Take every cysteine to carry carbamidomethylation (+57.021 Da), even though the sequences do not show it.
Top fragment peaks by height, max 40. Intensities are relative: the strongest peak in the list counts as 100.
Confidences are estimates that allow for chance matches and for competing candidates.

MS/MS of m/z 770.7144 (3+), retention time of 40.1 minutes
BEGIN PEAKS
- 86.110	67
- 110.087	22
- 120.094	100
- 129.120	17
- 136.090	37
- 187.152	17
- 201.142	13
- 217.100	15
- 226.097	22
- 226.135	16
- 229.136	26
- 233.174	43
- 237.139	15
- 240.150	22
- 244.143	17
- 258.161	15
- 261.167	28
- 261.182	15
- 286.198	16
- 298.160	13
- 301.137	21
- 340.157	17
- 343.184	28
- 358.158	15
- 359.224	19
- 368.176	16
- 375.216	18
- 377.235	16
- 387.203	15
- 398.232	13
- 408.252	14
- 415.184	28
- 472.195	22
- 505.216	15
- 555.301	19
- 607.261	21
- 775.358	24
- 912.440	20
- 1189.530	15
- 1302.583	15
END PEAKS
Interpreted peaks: 233.174 (a2), 261.167 (b2), 387.203 (b4-H2O), 555.301 (y4), 775.358 (y6), 912.440 (y7), 1189.530 (y10), 1302.583 (y11)
Top candidate: IFGSIVEDFIGGYHGYFFNK (strong, 90%)
Modified residues: none | Molecular formula: C113H152N24O29 | Monoisotopic mass: 2309.1157 Da | Precursor mass error: +2.5 ppm | Intensity explained: 20% | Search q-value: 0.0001 | Species: Helicobacter pylori | Precursor neutral mass: 2309.121 Da | Order not shown by the fragments: I1-F2, G3-F9, G11-Y13, G15-Y16, F17-K20

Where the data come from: Sample details: organism: Helicobacter pylori. For digestion, trypsin was used.